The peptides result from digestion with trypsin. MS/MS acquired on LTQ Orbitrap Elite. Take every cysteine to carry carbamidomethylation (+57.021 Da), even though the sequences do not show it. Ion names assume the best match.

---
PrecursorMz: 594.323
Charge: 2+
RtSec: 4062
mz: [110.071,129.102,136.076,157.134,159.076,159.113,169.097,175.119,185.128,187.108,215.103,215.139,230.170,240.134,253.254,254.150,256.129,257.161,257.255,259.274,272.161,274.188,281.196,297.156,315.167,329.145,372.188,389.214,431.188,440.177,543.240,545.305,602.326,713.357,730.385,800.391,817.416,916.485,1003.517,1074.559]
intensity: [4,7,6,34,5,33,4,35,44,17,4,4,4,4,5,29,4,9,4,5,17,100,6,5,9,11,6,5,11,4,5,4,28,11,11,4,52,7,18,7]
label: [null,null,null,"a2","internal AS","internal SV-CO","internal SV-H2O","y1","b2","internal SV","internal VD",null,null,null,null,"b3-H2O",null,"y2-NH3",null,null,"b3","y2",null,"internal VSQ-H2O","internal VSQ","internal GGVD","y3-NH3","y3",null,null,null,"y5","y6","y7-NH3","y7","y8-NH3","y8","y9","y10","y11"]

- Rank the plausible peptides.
  LASVSQGGVDVR
Reliability: firm, 99%
Alternative assignments: none

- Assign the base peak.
  Ion: y2. m/z: 274.188. Corresponds to the last 2 residues (VR), charge 1+.

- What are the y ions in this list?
  y1, y2, y3, y5, y6, y7, y8, y9, y10 and y11.

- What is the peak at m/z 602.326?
  The peak at m/z 602.326 comes from y6, that is, the last 6 residues (GGVDVR), charge 1+.